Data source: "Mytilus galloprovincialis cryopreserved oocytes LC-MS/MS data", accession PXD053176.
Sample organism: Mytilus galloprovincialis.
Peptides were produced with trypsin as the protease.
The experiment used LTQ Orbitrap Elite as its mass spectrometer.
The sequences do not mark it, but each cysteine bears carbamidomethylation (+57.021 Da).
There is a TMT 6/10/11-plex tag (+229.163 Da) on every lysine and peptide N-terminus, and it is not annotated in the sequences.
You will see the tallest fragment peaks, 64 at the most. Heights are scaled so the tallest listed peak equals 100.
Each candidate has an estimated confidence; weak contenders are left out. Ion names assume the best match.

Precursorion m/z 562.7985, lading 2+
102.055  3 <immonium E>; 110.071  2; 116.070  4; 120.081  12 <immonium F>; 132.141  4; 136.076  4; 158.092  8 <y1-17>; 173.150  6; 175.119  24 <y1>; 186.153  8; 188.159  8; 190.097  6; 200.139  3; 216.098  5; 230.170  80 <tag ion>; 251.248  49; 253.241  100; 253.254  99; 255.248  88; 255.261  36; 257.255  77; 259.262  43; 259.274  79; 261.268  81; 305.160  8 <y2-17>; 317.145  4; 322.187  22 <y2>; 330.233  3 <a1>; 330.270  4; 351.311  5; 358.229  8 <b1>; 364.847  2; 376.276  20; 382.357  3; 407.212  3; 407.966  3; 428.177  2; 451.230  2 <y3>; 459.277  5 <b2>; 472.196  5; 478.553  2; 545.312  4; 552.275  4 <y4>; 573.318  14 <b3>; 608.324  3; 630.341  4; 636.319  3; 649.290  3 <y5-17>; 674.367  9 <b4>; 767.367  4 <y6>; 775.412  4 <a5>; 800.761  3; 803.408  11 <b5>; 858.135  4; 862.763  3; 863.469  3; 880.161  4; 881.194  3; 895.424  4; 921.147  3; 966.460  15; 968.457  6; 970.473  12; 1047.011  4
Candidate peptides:
1. QTNTEFR, very likely
Modifications: only the fixed ones
Molecular formula: C45[13C]4H78N13[15N]O16
Precursor mass error: -0.0 ppm
Matched intensity: 21%
Backbone bonds with an ion: 6 of 6
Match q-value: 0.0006
Precursor neutral mass: 1123.582 Da
Order taken from the database: none